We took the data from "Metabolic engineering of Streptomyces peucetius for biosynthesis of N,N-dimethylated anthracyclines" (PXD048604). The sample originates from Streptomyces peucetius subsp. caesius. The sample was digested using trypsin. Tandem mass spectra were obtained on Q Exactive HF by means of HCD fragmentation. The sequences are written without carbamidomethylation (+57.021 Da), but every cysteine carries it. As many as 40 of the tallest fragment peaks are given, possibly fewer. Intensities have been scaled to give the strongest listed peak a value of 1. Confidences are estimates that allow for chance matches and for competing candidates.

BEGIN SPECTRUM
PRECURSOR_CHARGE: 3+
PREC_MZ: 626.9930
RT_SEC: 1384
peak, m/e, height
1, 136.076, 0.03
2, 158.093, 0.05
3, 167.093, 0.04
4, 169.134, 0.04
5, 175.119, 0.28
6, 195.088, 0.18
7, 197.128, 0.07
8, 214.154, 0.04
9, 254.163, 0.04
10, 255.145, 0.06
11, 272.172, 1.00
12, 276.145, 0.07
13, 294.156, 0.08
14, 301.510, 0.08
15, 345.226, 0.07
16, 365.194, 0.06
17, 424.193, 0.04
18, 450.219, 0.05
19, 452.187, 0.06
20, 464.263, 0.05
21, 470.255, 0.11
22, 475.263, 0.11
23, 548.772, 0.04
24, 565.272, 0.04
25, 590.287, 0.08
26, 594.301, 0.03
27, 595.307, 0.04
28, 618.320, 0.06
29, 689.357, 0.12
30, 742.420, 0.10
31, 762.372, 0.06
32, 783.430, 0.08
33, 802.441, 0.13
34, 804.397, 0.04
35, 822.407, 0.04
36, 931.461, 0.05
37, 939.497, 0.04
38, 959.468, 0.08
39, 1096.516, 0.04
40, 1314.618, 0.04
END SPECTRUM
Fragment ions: y1 +R (175.12) | y2 +P (272.17) | y7 (783.43) | b2 +HG (195.09) | b3 +V (294.16) | b4 +A (365.19) | b5 +V (464.26) | b9 (822.41) | b10 +H (959.47) | b11 +H (1096.52) | b11^2 (548.77) | b16^2 (804.40) | y1-NH3 (158.09) | y2-H2O (254.16) | y2-NH3 (255.15) | b3-H2O (276.15) | a2 (167.09) | int PV-CO (169.13) | int PV (197.13)
Match: HGVAVAETGHHPVVTDPR 99%
Modified residues: none; Monoisotopic mass: 1877.9496 Da; Precursor mass error: +4.0 ppm; Bonds covered: 9 of 17; Neutral mass: 1877.957 Da; Stretches of unproven order: H1-G2, A6-G9, P12-D16